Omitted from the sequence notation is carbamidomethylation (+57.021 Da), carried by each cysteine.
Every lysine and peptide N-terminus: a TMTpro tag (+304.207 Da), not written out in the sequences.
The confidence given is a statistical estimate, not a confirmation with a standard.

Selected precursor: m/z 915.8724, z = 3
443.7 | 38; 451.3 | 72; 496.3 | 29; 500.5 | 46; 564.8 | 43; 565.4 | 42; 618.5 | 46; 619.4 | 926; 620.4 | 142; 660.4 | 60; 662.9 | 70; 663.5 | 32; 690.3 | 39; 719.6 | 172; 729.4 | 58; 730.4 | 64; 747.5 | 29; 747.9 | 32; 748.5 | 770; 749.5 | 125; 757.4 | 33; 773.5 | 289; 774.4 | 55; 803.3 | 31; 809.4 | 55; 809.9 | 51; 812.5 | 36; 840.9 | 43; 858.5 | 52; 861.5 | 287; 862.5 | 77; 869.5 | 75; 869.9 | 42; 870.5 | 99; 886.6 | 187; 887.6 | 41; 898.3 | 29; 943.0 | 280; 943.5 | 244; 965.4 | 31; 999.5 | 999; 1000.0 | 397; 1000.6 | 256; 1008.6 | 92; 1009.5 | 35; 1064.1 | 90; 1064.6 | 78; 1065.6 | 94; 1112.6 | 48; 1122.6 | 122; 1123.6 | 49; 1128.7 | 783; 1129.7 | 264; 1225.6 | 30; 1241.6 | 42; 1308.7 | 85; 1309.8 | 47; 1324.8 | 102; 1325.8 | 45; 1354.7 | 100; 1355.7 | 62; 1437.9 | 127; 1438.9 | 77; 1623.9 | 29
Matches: {"NVAAIIIEPVLGEGGFIEPAK": "99%"}
Mods: only the fixed ones
Share of listed intensity explained: 77%
Backbone bonds with an ion: 15 of 20
Fragment ions: 451.3 y1 | 619.4 y3 | 620.4 y3 M+1 | 660.4 b4 | 662.9 b10++ | 719.6 b11++ | 730.4 y4-H2O | 747.9 b12++ | 748.5 y4 | 749.5 y4 M+1 | 773.5 b5 | 774.4 b5 M+1 | 809.4 y13++ | 812.5 b13++ | 840.9 b14++ | 861.5 y5 | 862.5 y5 M+1 | 886.6 b6 | 887.6 b6 M+1 | 943.0 b16++ | 999.5 b17++ | 1008.6 y6 | 1009.5 y6 M+1 | 1064.1 b18++ | 1065.6 y7 | 1112.6 b19++ | 1122.6 y8 | 1123.6 y8 M+1 | 1128.7 b8 | 1129.7 b8 M+1 | 1308.7 y10 | 1309.8 y10 M+1 | 1324.8 b10 | 1325.8 b10 M+1 | 1437.9 b11 | 1438.9 b11 M+1 | 1623.9 b13

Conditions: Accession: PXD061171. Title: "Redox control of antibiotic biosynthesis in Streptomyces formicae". This one is from Streptomyces formicae. Recorded for this sample: material: whole-cell biomass; medium: SFM agar; time: 5 days growth. Protein digestion was performed with trypsin. Instrument used: Orbitrap Eclipse. Fragmentation used: CID. Fragment tolerance: 0.5 m/z.